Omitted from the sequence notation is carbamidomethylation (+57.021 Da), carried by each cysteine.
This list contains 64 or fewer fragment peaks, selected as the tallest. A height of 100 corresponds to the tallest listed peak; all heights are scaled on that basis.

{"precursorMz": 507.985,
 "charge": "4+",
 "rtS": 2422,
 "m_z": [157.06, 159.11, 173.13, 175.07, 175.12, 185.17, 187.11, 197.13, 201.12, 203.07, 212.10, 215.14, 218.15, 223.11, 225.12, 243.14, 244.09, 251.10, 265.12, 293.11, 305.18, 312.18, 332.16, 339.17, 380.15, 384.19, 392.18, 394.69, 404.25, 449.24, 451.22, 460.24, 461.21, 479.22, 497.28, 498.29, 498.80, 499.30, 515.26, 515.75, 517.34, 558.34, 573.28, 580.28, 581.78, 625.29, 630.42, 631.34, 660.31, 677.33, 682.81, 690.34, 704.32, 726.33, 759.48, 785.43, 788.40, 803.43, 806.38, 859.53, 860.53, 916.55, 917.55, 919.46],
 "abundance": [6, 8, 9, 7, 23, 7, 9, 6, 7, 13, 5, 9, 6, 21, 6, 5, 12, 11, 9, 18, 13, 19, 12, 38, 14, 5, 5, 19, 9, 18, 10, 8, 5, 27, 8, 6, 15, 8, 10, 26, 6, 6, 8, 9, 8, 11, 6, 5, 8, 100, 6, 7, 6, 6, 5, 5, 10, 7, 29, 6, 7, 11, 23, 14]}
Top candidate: VSYEVSDSDQLEPMHHR 99%
Modified residues: none; Formula: C85H129N25O31S; Theoretical neutral mass: 2027.9007 Da; Backbone bonds with an ion: 13 of 16; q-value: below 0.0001; Taxon: Zalophus californianus; Observed mass: 2027.911 Da
Fragment ions: [(159.11, "a2"), (175.07, "int(SD-28)"), (175.12, "y1"), (187.11, "b2"), (203.07, "int(SD)"), (215.14, "int(LE-28)"), (223.11, "int(SY-28)"), (225.12, "y3^2"), (243.14, "int(LE)"), (244.09, "int(DQ)"), (251.10, "int(SY)"), (265.12, "int(YE-28)"), (293.11, "int(YE)"), (312.18, "y2"), (332.16, "b3-18"), (339.17, "y5^2"), (380.15, "int(SYE)"), (392.18, "int(YEV)"), (394.69, "y6-18^2"), (449.24, "y3"), (451.22, "a4"), (460.24, "y7^2"), (461.21, "b4-18"), (479.22, "b4"), (515.26, "y8-18^2"), (515.75, "y8-17^2"), (580.28, "y4"), (581.78, "y9^2"), (625.29, "y10^2"), (660.31, "y5-17"), (677.33, "y5"), (682.81, "y11^2"), (726.33, "y12^2"), (806.38, "y6"), (919.46, "y7")]

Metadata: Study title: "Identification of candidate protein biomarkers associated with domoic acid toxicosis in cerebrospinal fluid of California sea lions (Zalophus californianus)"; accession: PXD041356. Sample: Zalophus californianus. The sample: material: cerebrospinal fluid; setting: stranded animals in rehabilitation, collected post-mortem. Proteolysis: trypsin. The instrument used was Orbitrap Fusion Lumos.